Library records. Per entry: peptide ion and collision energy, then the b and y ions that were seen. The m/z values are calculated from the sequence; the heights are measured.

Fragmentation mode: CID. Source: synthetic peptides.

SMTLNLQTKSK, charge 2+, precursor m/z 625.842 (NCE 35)
[219.08,121] b2
[234.14,117] y2
[320.13,191] b3
[352.72,5] y6++
[362.24,62] y3
[409.74,56] y7++
[433.21,20] b4
[463.29,237] y4
[466.28,141] y8++
[509.27,15] b9++
[516.81,999] y9++
[547.25,45] b5
[552.79,42] b10++
[582.33,111] y10++
[591.35,282] y5
[660.34,98] b6
[704.43,284] y6
[788.40,32] b7
[818.47,714] y7
[889.44,55] b8
[931.56,334] y8
[1017.54,48] b9
[1032.60,399] y9
[1104.57,132] b10

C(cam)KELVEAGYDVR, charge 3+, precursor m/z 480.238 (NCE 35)
[137.60,1] y2++
[145.07,2] b2++
[175.12,57] y1
[195.11,4] y3++
[266.13,2] b4++
[274.19,291] y2
[276.64,70] y4++
[289.13,39] b2
[305.15,78] y5++
[315.67,130] b5++
[340.67,392] y6++
[380.19,442] b6++
[389.21,270] y3
[405.19,156] y7++
[415.71,999] b7++
[418.18,14] b3
[444.22,491] b8++
[454.73,33] y8++
[525.75,79] b9++
[531.26,74] b4
[552.28,432] y4
[575.79,2] y10++
[583.26,223] b10++
[609.30,883] y5
[630.33,315] b5
[632.80,32] b11++
[680.34,352] y6
[759.37,213] b6
[809.38,110] y7
[830.41,43] b7
[887.43,34] b8
[1050.49,1] b9
[1165.52,1] b10

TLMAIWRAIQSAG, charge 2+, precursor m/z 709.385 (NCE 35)
[215.14,7] b2
[234.11,37] y3
[346.18,31] b3
[351.70,6] y7++
[362.17,146] y4
[417.22,33] b4
[475.25,39] y5
[501.28,21] y9++
[530.30,82] b5
[546.29,53] y6
[592.83,177] b10++
[602.32,61] y11++
[636.35,568] b11++
[658.86,39] y12++
[671.87,999] b12++
[702.39,11] y7
[716.38,8] b6
[872.48,113] b7
[888.47,145] y8
[943.52,66] b8
[1001.55,24] y9
[1056.60,489] b9
[1072.59,17] y10
[1184.66,299] b10
[1271.69,17] b11

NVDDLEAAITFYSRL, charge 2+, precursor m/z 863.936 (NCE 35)
[288.20,57] y2
[329.15,16] b3
[375.24,106] y3
[444.17,36] b4
[521.29,10] y9++
[538.30,408] y4
[557.26,74] b5
[642.35,14] y11++
[685.37,449] y5
[686.30,261] b6
[757.34,199] b7
[757.38,199] y13++
[786.41,999] y6
[798.39,996] b14++
[828.37,342] b8
[899.50,472] y7
[941.46,570] b9
[970.54,335] y8
[1041.57,350] y9
[1042.51,406] b10
[1170.62,240] y10
[1189.57,114] b11
[1283.70,53] y11
[1352.64,289] b12
[1398.73,33] y12
[1439.67,107] b13
[1513.75,111] y13

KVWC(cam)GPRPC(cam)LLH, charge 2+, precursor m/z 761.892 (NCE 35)
[228.17,9] b2
[269.16,65] y2
[382.24,33] y3
[398.22,16] y6++
[414.25,79] b3
[442.73,18] b7++
[446.74,12] y7++
[475.26,35] y8++
[491.26,3] b8++
[542.28,33] y4
[555.27,66] y9++
[571.27,61] b9++
[574.28,68] b4
[627.82,114] b10++
[631.30,92] b5
[639.33,944] y5
[648.31,848] y10++
[684.36,909] b11++
[697.84,475] y11++
[795.43,23] y6
[884.46,203] b7
[892.48,208] y7
[949.50,380] y8
[981.51,9] b8
[1109.53,292] y9
[1141.54,107] b9
[1254.62,153] b10
[1295.61,223] y10
[1367.71,999] b11
[1394.68,46] y11

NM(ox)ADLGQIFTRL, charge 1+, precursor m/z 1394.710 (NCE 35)
[448.15,1] b4
[536.32,11] y4
[561.23,8] b5
[618.26,6] b6
[649.40,8] y5
[746.31,3] b7
[777.46,8] y6
[834.48,63] y7
[859.40,10] b8
[947.57,999] y8
[1006.47,22] b9
[1062.59,36] y9
[1107.51,5] b10
[1133.63,36] y10
[1263.61,126] b11
[1280.67,9] y11

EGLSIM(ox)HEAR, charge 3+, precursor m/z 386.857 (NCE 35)
[175.12,78] y1
[187.07,13] b2
[188.10,2] y3++
[246.16,45] y2
[256.63,62] y4++
[300.16,13] b3
[330.15,999] y5++
[375.20,938] y3
[386.69,213] y6++
[387.19,213] b4
[430.21,832] y7++
[457.21,24] b8++
[486.75,141] y8++
[492.73,16] b9++
[500.27,16] b5
[512.26,119] y4
[515.26,12] y9++
[659.29,16] y5

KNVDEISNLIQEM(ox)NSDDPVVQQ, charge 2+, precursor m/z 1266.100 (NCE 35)
[374.20,21] y3
[457.24,28] b4
[473.27,3] y4
[570.32,323] y5
[586.28,28] b5
[685.35,68] y6
[692.36,5] b12++
[699.37,181] b6
[786.40,63] b7
[800.38,18] y7
[866.41,13] b15++
[887.41,51] y8
[900.44,101] b8
[981.44,34] b17++
[1001.45,78] y9
[1013.53,317] b9
[1029.97,5] b18++
[1079.50,101] b19++
[1126.61,999] b10
[1129.04,135] b20++
[1148.49,173] y10
[1193.07,402] b21++
[1254.67,102] b11
[1277.53,61] y11
[1383.71,277] b12
[1405.59,521] y12
[1518.67,184] y13
[1530.75,142] b13
[1631.76,73] y14
[1644.79,108] b14
[1731.82,54] b15
[1745.80,55] y15
[1832.83,170] y16
[1846.85,128] b16
[1945.92,47] y17
[1961.88,451] b17

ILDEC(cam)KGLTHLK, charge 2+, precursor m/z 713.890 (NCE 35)
[227.18,82] b2
[260.20,92] y2
[342.20,136] b3
[380.19,6] b6++
[397.26,125] y3
[398.76,36] y7++
[465.24,13] b8++
[471.24,110] b4
[478.77,142] y8++
[498.30,262] y4
[543.29,278] y9++
[584.29,223] b10++
[600.81,999] y10++
[611.39,89] y5
[631.28,97] b5
[640.84,522] b11++
[657.35,639] y11++
[668.41,885] y6
[759.37,87] b6
[796.50,275] y7
[816.39,69] b7
[929.48,207] b8
[956.53,366] y8
[1030.52,163] b9
[1085.58,147] y9
[1167.58,306] b10
[1200.60,398] y10
[1280.67,118] b11
[1313.69,14] y11

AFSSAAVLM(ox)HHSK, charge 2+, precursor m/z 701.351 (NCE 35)
[219.11,47] b2
[234.14,139] y2
[306.14,55] b3
[371.20,342] y3
[393.18,29] b4
[434.23,48] y7++
[464.21,120] b5
[505.27,141] y9++
[508.26,465] y4
[516.25,72] b10++
[535.25,228] b6
[548.78,185] y10++
[584.78,80] b11++
[592.30,726] y11++
[628.30,528] b12++
[634.32,306] b7
[655.30,531] y5
[665.83,314] y12++
[747.40,182] b8
[768.38,999] y6
[867.45,621] y7
[894.44,104] b9
[938.49,665] y8
[1009.52,201] y9
[1031.50,207] b10
[1096.56,106] y10
[1168.56,295] b11
[1183.59,128] y11
[1255.59,81] b12

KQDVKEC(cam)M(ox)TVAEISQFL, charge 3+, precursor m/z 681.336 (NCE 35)
[236.13,1] b4++
[257.16,2] b2
[279.17,86] y2
[300.18,4] b5++
[372.19,5] b3
[407.23,17] y3
[471.26,19] b4
[494.26,62] y4
[518.23,8] b8++
[599.35,23] b5
[607.34,92] y5
[618.29,67] b10++
[653.81,135] b11++
[718.33,150] b12++
[728.39,8] b6
[736.39,14] y6
[774.87,267] b13++
[786.38,19] y13++
[807.42,16] y7
[818.39,131] b14++
[882.42,999] b15++
[888.42,5] b7
[893.42,7] y15++
[906.49,10] y8
[955.95,255] b16++
[1007.54,5] y9
[1035.46,4] b8
[1136.51,3] b9
[1154.58,1] y10
[1235.58,3] b10
[1306.61,1] b11
[1443.65,1] y12